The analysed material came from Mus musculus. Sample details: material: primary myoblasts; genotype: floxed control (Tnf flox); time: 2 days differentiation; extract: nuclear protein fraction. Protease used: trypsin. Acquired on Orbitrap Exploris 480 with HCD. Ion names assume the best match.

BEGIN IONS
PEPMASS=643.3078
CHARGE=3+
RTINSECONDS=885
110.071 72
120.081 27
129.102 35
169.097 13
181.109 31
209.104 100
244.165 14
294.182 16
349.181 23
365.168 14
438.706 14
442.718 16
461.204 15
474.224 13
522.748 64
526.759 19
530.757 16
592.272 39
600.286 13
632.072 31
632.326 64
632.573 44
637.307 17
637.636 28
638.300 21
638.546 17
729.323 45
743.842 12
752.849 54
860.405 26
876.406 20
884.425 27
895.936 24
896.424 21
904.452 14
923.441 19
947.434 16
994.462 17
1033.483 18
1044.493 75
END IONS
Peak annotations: 349.181 = y3 | 592.272 = y5 | 729.323 = y6 | 365.168 = y6(2+) | 876.406 = y7 | 438.706 = y7(2+) | 947.434 = y8 | 474.224 = y8(2+) | 1044.493 = y9 | 522.748 = y9(2+) | 752.849 = y13(2+) | 860.405 = y15(2+) | 895.936 = y16(2+) | 209.104 = b2 | 884.425 = b8 | 442.718 = b8(2+) | 526.759 = b10(2+) | 600.286 = b11(2+) | 743.842 = y13-H2O(2+) | 181.109 = a2 | 637.307 = parent-H2O(3+) | 637.636 = parent-NH3(3+) | 169.097 = PA internal | 461.204 = PSFE internal | 110.071 = imm. H | 120.081 = imm. F
Top hit: HASKPSFEPAFHQDSSR, near certain
PTMs: none
Elemental formula: C84H122N26O27
Calculated mass: 1926.8973 Da
Mass error: +2.2 ppm
Intensity explained: 70%
Bond coverage: 9 of 16
Protein: Myopalladin (Mypn, Q5DTJ9)
Residues: 105-121
Species: Mus musculus
Precursor neutral mass: 1926.902 Da